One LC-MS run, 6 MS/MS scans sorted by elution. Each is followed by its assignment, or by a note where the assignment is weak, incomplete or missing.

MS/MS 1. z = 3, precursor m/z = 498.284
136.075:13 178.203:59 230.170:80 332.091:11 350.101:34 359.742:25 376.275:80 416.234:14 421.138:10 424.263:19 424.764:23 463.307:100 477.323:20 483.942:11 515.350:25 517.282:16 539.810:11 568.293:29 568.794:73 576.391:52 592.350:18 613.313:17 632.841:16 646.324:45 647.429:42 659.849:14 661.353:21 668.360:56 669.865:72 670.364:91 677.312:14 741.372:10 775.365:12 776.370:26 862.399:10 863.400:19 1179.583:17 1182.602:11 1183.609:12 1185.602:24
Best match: [+229.1629]-GETEESVRK[+229.1629] (95%)
Modified residues: a TMT 6/10/11-plex tag on the N-terminus and a TMT 6/10/11-plex tag on K9
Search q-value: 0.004
Protein's organism: Mus musculus
Residues the ladder does not order: G1-E2, V7-R8
Peak assignments: 376.275 y1+, 230.170 tag ion, 646.324 b4+, 359.742 y4++, 515.350 y2-NH3+, 424.263 y5++, 517.282 b3+, 416.234 b2+, 775.365 b5+, 862.399 b6+

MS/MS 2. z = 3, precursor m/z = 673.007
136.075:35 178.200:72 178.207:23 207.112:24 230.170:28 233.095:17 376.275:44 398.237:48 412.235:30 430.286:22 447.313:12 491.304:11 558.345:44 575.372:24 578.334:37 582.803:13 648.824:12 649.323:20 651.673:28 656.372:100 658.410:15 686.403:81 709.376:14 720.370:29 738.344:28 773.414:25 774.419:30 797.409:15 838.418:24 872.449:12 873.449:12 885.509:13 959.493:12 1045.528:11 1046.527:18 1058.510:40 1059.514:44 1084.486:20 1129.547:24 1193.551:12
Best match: unassigned

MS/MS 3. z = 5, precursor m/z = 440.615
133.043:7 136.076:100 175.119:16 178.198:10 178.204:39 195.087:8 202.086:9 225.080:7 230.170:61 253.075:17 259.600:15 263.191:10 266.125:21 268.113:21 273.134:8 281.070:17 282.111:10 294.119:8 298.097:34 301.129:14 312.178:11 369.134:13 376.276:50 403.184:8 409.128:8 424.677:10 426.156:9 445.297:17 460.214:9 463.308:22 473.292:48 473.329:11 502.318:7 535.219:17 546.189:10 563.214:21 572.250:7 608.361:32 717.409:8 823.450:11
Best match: not identified

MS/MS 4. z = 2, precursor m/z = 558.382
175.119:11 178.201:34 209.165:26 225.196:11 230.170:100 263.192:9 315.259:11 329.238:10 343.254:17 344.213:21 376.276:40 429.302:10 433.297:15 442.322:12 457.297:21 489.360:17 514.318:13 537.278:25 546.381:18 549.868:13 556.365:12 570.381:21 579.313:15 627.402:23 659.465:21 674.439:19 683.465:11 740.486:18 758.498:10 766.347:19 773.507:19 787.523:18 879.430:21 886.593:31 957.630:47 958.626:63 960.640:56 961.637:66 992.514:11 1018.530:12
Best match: [+229.1629]-GVAVALK[+229.1629] (45%)
Peak assignments: 230.170 tag ion, 376.276 y1+, 627.402 b5+, 457.297 b3+, 659.465 y4+, 740.486 b6+, 489.360 y2+, 549.868 precursor-NH3++, 556.365 b4+, 429.302 a3+

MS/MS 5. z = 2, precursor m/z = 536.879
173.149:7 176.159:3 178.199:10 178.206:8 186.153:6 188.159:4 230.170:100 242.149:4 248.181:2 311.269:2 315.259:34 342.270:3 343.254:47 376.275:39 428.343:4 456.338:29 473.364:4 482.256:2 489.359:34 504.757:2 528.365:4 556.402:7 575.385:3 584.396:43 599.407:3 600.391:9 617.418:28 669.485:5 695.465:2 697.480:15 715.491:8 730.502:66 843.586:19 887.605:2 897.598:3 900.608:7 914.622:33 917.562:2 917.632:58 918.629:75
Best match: no peptide assigned

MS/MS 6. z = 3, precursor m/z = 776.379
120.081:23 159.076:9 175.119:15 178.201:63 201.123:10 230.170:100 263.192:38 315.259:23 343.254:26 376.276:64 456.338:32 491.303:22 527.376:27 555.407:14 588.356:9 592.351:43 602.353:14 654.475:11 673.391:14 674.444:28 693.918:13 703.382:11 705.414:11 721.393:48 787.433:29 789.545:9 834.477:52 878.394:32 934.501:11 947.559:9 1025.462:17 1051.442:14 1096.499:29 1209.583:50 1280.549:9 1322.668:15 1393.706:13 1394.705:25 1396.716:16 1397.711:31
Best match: [+229.1629]-GALMANFLTQGQVC[+57.0215]C[+57.0215]NGTR (85%)
Modified residues: a TMT 6/10/11-plex tag on the N-terminus, carbamidomethylation on C14 and carbamidomethylation on C15
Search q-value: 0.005
Protein's organism: Mus musculus
Residues the ladder does not order: G1-M4, T9-Q10, G11-T18
Peak assignments: 230.170 tag ion, 787.433 b6+, 120.081 immonium F, 175.119 y1+, 673.391 b5+, 1051.442 y9+, 602.353 b4+, 934.501 b7+, 1280.549 y11+

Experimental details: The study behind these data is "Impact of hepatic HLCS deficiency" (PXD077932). The sample comes from Mus musculus. Sample details: run type: fraction series; material: liver; genotype: Hlcs floxed; time: 24 h fasted; tmt mix: eGFP-injected control and iCre-injected Hlcs liver knockout; fraction: 24. Enzyme: trypsin. Spectra were acquired by HCD fragmentation; the instrument was Orbitrap Fusion Lumos.